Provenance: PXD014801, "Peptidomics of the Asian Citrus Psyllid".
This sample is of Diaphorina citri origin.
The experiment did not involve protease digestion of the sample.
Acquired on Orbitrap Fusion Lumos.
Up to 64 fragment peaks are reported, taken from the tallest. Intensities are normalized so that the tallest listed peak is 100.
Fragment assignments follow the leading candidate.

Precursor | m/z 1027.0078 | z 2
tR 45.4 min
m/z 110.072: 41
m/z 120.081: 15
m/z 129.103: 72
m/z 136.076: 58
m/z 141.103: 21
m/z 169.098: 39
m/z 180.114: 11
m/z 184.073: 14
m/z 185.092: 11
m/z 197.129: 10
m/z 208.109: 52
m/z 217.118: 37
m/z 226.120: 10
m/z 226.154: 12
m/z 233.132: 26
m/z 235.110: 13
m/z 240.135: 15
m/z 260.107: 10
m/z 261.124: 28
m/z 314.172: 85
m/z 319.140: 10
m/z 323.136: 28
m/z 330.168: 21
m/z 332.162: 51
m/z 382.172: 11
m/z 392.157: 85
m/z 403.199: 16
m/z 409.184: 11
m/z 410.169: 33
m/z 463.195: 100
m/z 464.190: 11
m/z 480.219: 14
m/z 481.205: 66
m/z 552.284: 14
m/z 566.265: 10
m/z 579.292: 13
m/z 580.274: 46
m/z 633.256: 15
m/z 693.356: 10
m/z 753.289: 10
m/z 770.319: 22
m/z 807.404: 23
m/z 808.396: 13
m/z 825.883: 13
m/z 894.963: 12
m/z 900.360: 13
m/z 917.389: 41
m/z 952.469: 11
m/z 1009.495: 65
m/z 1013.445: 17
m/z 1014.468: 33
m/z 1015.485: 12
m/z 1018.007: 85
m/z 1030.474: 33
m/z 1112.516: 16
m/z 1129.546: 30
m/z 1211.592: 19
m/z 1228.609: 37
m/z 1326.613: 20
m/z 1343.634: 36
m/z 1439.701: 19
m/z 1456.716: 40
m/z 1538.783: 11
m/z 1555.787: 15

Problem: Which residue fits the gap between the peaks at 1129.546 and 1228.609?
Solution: A gap of 99.063 fits valine (V), residue mass 99.068.

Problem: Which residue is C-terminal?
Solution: It is asparagine (N).

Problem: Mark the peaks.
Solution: 110.072 immonium H, 120.081 immonium F, 208.109 b2-18, 226.120 b2, 314.172 internal DVV, 323.136 b3-17, 409.184 b4-18, 410.169 b4-17, 480.219 b5-18, 481.205 b5-17, 579.292 b6-18, 580.274 b6-17, 633.256 y5, 693.356 b7-17, 753.289 y6-17, 770.319 y6, 807.404 b8-18, 894.963 b16-18^2+, 900.360 y7-17, 917.389 y7, 952.469 b17-17^2+, 1013.445 y8-17, 1018.007 precursor-18^2+, 1030.474 y8, 1112.516 y9-17, 1129.546 y9, 1211.592 y10-17, 1228.609 y10, 1326.613 y11-17, 1343.634 y11, 1439.701 y12-17, 1456.716 y12, 1555.787 y13

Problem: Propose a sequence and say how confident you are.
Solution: {"QPNSAVLDVVIFHRDDNN": "firm"}

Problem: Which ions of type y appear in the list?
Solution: y5, y6, y7, y8, y9, y10, y11, y12 and y13.

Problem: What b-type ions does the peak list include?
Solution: b2.